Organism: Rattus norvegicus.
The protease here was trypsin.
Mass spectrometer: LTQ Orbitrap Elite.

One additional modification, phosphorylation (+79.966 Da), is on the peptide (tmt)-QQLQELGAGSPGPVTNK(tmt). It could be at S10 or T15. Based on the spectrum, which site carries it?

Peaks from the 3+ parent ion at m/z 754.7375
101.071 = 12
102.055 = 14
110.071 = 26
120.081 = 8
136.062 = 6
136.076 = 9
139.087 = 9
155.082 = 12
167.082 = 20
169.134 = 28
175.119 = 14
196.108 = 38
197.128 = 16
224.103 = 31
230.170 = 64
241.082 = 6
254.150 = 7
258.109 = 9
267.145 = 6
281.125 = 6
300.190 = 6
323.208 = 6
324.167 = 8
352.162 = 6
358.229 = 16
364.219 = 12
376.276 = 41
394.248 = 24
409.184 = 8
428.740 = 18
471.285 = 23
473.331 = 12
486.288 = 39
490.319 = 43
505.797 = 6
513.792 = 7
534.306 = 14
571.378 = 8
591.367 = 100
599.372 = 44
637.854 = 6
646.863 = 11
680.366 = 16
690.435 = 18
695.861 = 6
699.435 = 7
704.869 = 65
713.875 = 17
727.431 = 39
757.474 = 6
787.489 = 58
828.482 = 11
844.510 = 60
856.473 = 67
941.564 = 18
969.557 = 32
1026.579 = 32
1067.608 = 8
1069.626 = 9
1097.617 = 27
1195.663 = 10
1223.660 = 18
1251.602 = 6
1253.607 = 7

The modified residue is S10: (tmt)-QQLQELGAGS(ph)PGPVTNK(tmt). Ion evidence (y3 at 591.367, y5 at 787.489 and y6 at 844.510) fits S10, not T15.

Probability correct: 99%
Explained peaks: y1 +K(tmt) 376.276; y2 +N 490.319; y3 +T 591.367; y4 +V 690.435; y5 +P 787.489; y5++ 394.248; y6 +G 844.510; y7 +P 941.564; y7++ 471.285; b1 +(tmt)-Q 358.229; b2 +Q 486.288; b3 +L 599.372; b4 +Q 727.431; b5 +E 856.473; b6 +L 969.557; b7 +G 1026.579; b8 +A 1097.617; y8-H3PO4++ 505.797; y9-H3PO4 1067.608; y9-H3PO4++ 534.306; y11-H3PO4 1195.663; b10-H3PO4 1223.660; a3 571.378; a4 699.435; a5 828.482; a8 1069.626; int(PG) 155.082; int(PV-CO) 169.134; int(PV) 197.128; int(GPV) 254.150; int(QE) 258.109; imm(Q) 101.071; imm(E) 102.055; intact tag 230.170